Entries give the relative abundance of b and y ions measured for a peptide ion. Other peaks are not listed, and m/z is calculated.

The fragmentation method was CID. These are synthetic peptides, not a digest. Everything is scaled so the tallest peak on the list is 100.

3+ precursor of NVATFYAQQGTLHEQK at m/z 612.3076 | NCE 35
214.119/5 [b(2)],
271.140/1 [y(4) 2+],
275.171/1 [y(2)],
285.156/2 [b(3)],
327.682/7 [y(5) 2+],
378.206/1 [y(6) 2+],
386.203/1 [b(4)],
404.214/1 [y(3)],
406.717/1 [y(7) 2+],
470.746/2 [y(8) 2+],
533.272/1 [b(5)],
541.273/1 [y(4)],
570.294/1 [y(10) 2+],
651.826/5 [y(11) 2+],
654.357/6 [y(5)],
696.335/1 [b(6)],
716.354/1 [b(13) 2+],
725.360/5 [y(12) 2+],
755.405/1 [y(6)],
767.372/1 [b(7)],
775.884/15 [y(13) 2+],
780.876/1 [b(14) 2+],
811.402/100 [y(14) 2+],
812.426/20 [y(7)],
860.936/1 [y(15) 2+],
895.431/1 [b(8)],
940.485/1 [y(8)],
1023.489/1 [b(9)],
1068.543/1 [y(9)],
1080.511/1 [b(10)],
1139.580/1 [y(10)],
1181.559/2 [b(11)],
1294.643/1 [b(12)]

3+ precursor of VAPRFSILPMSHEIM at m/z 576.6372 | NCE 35
171.113/1 [b(2)],
263.142/2 [y(2)],
265.126/1 [y(4) 2+],
268.166/1 [b(3)],
286.171/1 [b(5) 2+],
329.687/1 [b(6) 2+],
374.162/1 [y(6) 2+],
386.229/2 [b(7) 2+],
392.185/1 [y(3)],
422.688/27 [y(7) 2+],
424.267/1 [b(4)],
442.771/19 [b(8) 2+],
479.230/5 [y(8) 2+],
491.298/2 [b(9) 2+],
529.244/1 [y(4)],
535.772/1 [y(9) 2+],
556.818/2 [b(10) 2+],
600.334/1 [b(11) 2+],
616.276/1 [y(5)],
658.367/1 [b(6)],
668.863/1 [b(12) 2+],
730.873/1 [y(12) 2+],
733.385/12 [b(13) 2+],
747.316/1 [y(6)],
771.451/8 [b(7)],
779.399/26 [y(13) 2+],
789.927/100 [b(14) 2+],
814.918/1 [y(14) 2+],
844.369/33 [y(7)],
884.535/15 [b(8)],
957.453/1 [y(8)],
1070.537/1 [y(9)]

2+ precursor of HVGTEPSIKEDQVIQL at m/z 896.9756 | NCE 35
260.160/3 [y(2)],
294.156/1 [b(3)],
373.245/6 [y(3)],
395.204/3 [b(4)],
411.211/1 [b(8) 2+],
472.313/4 [y(4)],
475.259/1 [b(9) 2+],
524.246/45 [b(5)],
543.314/1 [y(9) 2+],
597.293/3 [b(11) 2+],
600.372/11 [y(5)],
621.299/2 [b(6)],
635.356/2 [y(11) 2+],
661.323/5 [b(12) 2+],
708.331/8 [b(7)],
710.857/19 [b(13) 2+],
715.398/2 [y(6)],
750.401/13 [y(13) 2+],
767.399/69 [b(14) 2+],
821.415/42 [b(8)],
828.446/4 [y(15) 2+],
831.428/100 [b(15) 2+],
844.441/4 [y(7)]

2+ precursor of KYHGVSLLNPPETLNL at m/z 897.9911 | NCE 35
292.166/1 [b(2)],
359.229/1 [y(3)],
429.224/2 [b(3)],
449.761/1 [b(8) 2+],
460.277/1 [y(4)],
486.246/1 [b(4)],
506.782/1 [b(9) 2+],
555.309/1 [b(10) 2+],
585.314/5 [b(5)],
589.319/1 [y(5)],
603.835/1 [b(11) 2+],
668.356/2 [b(12) 2+],
672.346/2 [b(6)],
686.372/5 [y(6)],
718.880/6 [b(13) 2+],
752.412/1 [y(14) 2+],
775.422/34 [b(14) 2+],
783.425/100 [y(7)],
785.430/7 [b(7)],
832.444/35 [b(15) 2+],
898.515/1 [b(8)],
1010.552/2 [y(9)],
1012.557/89 [b(9)],
1109.610/4 [b(10)],
1123.636/1 [y(10)],
1206.663/1 [b(11)],
1210.668/5 [y(11)],
1309.736/1 [y(12)],
1335.706/5 [b(12)],
1366.758/3 [y(13)],
1436.753/1 [b(13)],
1503.817/2 [y(14)],
1549.837/2 [b(14)],
1663.880/1 [b(15)],
1666.880/1 [y(15)]

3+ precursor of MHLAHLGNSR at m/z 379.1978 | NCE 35
175.119/3 [y(1)],
188.601/1 [y(3) 2+],
217.111/1 [y(4) 2+],
227.118/1 [b(4) 2+],
262.151/2 [y(2)],
269.107/54 [b(2)],
273.653/21 [y(5) 2+],
295.647/30 [b(5) 2+],
342.183/29 [y(6) 2+],
352.189/16 [b(6) 2+],
376.194/1 [y(3)],
377.701/1 [y(7) 2+],
380.700/1 [b(7) 2+],
382.191/1 [b(3)],
433.215/65 [y(4)],
434.243/100 [y(8) 2+],
437.721/1 [b(8) 2+],
453.228/4 [b(4)],
481.237/1 [b(9) 2+],
546.299/37 [y(5)],
590.287/25 [b(5)],
683.358/3 [y(6)],
703.371/1 [b(6)],
754.395/6 [y(7)],
867.480/1 [y(8)]

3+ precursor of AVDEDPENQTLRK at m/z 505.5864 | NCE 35
147.113/1 [y(1)],
171.113/4 [b(2)],
259.176/1 [y(4) 2+],
286.140/1 [b(3)],
303.214/1 [y(2)],
323.206/1 [y(5) 2+],
380.227/1 [y(6) 2+],
415.182/1 [b(4)],
416.298/1 [y(3)],
444.749/1 [y(7) 2+],
517.346/1 [y(4)],
530.209/1 [b(5)],
550.788/3 [y(9) 2+],
615.310/6 [y(10) 2+],
627.262/1 [b(6)],
672.823/100 [y(11) 2+],
684.823/1 [b(12) 2+],
722.357/1 [y(12) 2+],
756.305/1 [b(7)],
759.447/1 [y(6)],
870.348/1 [b(8)],
998.406/1 [b(9)]

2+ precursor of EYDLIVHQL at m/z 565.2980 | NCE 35
260.160/4 [y(2)],
293.113/3 [b(2)],
305.190/1 [y(5) 2+],
397.219/52 [y(3)],
408.140/4 [b(3)],
419.245/1 [y(7) 2+],
496.288/100 [y(4)],
499.751/6 [b(8) 2+],
500.777/3 [y(8) 2+],
521.224/9 [b(4)],
609.372/100 [y(5)],
634.308/16 [b(5)],
722.456/8 [y(6)],
733.377/12 [b(6)],
837.483/13 [y(7)],
870.436/3 [b(7)],
998.494/2 [b(8)],
1000.546/1 [y(8)]

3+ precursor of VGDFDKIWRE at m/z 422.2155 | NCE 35
148.060/1 [y(1)],
157.097/3 [b(2)],
245.624/1 [y(3) 2+],
272.124/1 [b(3)],
302.166/2 [y(4) 2+],
304.162/1 [y(2)],
331.661/1 [b(6) 2+],
366.214/2 [y(5) 2+],
388.203/1 [b(7) 2+],
481.243/1 [b(8) 2+],
490.241/4 [y(3)],
497.261/9 [y(7) 2+],
534.219/1 [b(5)],
554.775/19 [y(8) 2+],
559.293/1 [b(9) 2+],
583.285/100 [y(9) 2+],
603.325/1 [y(4)],
662.314/1 [b(6)],
731.420/1 [y(5)],
775.398/1 [b(7)],
846.447/1 [y(6)],
993.515/1 [y(7)]

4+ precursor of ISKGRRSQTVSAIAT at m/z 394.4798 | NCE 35
120.066/2 [y(1)],
165.113/1 [b(3) 2+],
191.103/2 [y(2)],
201.123/1 [b(2)],
233.486/1 [b(6) 3+],
304.187/2 [y(3)],
305.182/1 [b(8) 3+],
329.218/1 [b(3)],
338.865/3 [b(9) 3+],
349.725/1 [b(6) 2+],
371.888/9 [b(10) 3+],
375.224/1 [y(4)],
397.226/1 [y(11) 3+],
400.898/1 [b(11) 3+],
416.234/1 [y(12) 3+],
424.577/5 [b(12) 3+],
457.270/1 [b(8) 2+],
462.256/19 [y(5)],
462.272/19 [b(13) 3+],
485.951/100 [b(14) 3+],
487.943/1 [y(14) 3+],
507.794/3 [b(9) 2+],
517.285/1 [y(10) 2+],
542.341/1 [b(5)],
557.328/1 [b(10) 2+],
561.324/1 [y(6)],
600.844/2 [b(11) 2+],
636.363/54 [b(12) 2+],
692.905/7 [b(13) 2+],
698.442/1 [b(6)],
728.423/1 [b(14) 2+]

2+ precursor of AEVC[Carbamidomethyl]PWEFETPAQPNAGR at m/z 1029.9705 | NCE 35
303.178/2 [y(3)],
417.220/2 [y(4)],
456.238/1 [y(9) 2+],
460.186/3 [b(4)],
514.273/71 [y(5)],
520.760/2 [y(10) 2+],
557.239/2 [b(5)],
594.294/1 [y(11) 2+],
642.332/12 [y(6)],
713.369/10 [y(7)],
743.318/10 [b(6)],
751.855/4 [y(13) 2+],
800.381/27 [y(14) 2+],
810.422/100 [y(8)],
872.361/21 [b(7)],
880.396/42 [y(15) 2+],
911.469/45 [y(9)],
929.931/16 [y(16) 2+],
994.452/31 [y(17) 2+],
1019.429/17 [b(8)],
1040.512/14 [y(10)],
1148.472/32 [b(9)],
1187.580/41 [y(11)],
1249.519/70 [b(10)],
1316.623/9 [y(12)],
1346.572/2 [b(11)],
1417.609/7 [b(12)],
1502.702/4 [y(13)],
1545.668/40 [b(13)],
1599.755/29 [y(14)],
1642.721/1 [b(14)],
1759.786/3 [y(15)],
1827.801/3 [b(16)],
1884.822/2 [b(17)]

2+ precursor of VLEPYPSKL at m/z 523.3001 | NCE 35
213.160/37 [b(2)],
222.644/1 [y(4) 2+],
260.197/2 [y(2)],
304.176/1 [y(5) 2+],
342.202/31 [b(3)],
347.229/2 [y(3)],
352.703/3 [y(6) 2+],
417.224/11 [y(7) 2+],
439.255/1 [b(4)],
444.282/19 [y(4)],
457.753/4 [b(8) 2+],
473.766/2 [y(8) 2+],
602.318/9 [b(5)],
607.345/2 [y(5)],
699.371/1 [b(6)],
704.398/100 [y(6)],
786.403/3 [b(7)],
833.440/44 [y(7)],
914.498/4 [b(8)],
946.524/2 [y(8)]

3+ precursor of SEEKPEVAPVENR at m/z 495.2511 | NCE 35
175.119/1 [y(1)],
209.606/1 [y(3) 2+],
217.082/5 [b(2)],
259.140/1 [y(4) 2+],
289.162/3 [y(2)],
307.666/100 [y(5) 2+],
343.185/19 [y(6) 2+],
346.124/1 [b(3)],
350.661/1 [b(6) 2+],
392.719/1 [y(7) 2+],
400.195/10 [b(7) 2+],
418.204/14 [y(3)],
435.714/77 [b(8) 2+],
457.241/1 [y(8) 2+],
474.219/2 [b(4)],
484.240/7 [b(9) 2+],
505.767/1 [y(9) 2+],
517.273/10 [y(4)],
533.774/2 [b(10) 2+],
569.814/2 [y(10) 2+],
571.272/1 [b(5)],
598.296/2 [b(11) 2+],
614.326/94 [y(5)],
634.336/15 [y(11) 2+],
655.317/1 [b(12) 2+],
685.363/4 [y(6)],
700.315/2 [b(6)],
784.431/1 [y(7)],
799.383/17 [b(7)],
870.420/45 [b(8)],
1010.527/1 [y(9)]